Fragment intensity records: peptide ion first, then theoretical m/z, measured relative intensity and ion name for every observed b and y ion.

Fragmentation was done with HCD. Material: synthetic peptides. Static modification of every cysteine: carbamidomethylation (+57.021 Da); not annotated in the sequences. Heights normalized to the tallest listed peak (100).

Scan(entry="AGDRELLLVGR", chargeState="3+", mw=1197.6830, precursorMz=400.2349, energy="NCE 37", mz_values=[129.066,175.119,232.140,331.209,400.194,444.293,478.306,529.237,535.819,557.377,564.330,642.321,670.461,755.405,868.489], intensity_values=[3,52,49,100,19,87,2,53,3,18,11,57,3,27,2], ion=["b2","y1","y2","y3","b4","y4","y8 2+","b5","y9 2+","y5","y10 2+","b6","y6","b7","b8"])

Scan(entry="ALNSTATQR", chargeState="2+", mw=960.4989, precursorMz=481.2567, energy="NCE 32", mz_values=[175.119,185.128,475.262,576.310,663.342,777.385], intensity_values=[30,29,42,39,52,100], ion=["y1","b2","y4","y5","y6","y7"])

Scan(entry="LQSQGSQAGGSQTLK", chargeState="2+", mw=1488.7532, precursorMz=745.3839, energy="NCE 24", mz_values=[147.113,242.150,260.197,329.182,361.245,457.241,489.303,514.262,576.335,581.297,601.294,624.813,633.357,688.842,690.378,729.353,761.415,800.390,889.474,976.506,1033.527,1129.523,1161.586,1230.571,1248.618,1343.655], intensity_values=[14,97,7,20,9,13,4,7,5,9,7,63,9,16,54,9,39,13,17,21,61,3,19,5,100,5], ion=["y1","b2","y2","b3","y3","b4","y4","b5","y5","y12 2+","b6","y13 2+","y6","y14 2+","y7","b7","y8","b8","y9","y10","y11","b12","y12","b13","y13","b14"])

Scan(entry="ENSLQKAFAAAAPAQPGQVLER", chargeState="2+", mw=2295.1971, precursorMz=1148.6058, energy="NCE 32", mz_values=[175.119,331.125,417.246,444.209,572.267,771.400,798.447,918.468,926.505,989.505,1060.542,1061.550,1094.595,1131.579,1165.632,1202.616,1236.670,1307.707,1378.744,1525.812,1596.849,1724.944], intensity_values=[22,19,6,15,6,31,53,14,9,9,11,10,100,15,45,10,41,46,44,53,43,15], ion=["y1","b3","y3","b4","b5","b7","y7","b8","y8","b9","b10","b21 2+","y10","b11","y11","b12","y12","y13","y14","y15","y16","y17"])

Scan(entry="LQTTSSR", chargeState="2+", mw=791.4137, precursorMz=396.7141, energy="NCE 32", mz_values=[175.119,225.619,242.150,262.151,349.183,450.231,531.277,551.278,679.337], intensity_values=[75,1,14,5,13,21,11,100,16], ion=["y1","y4 2+","b2","y2","y3","y4","b5","y5","y6"])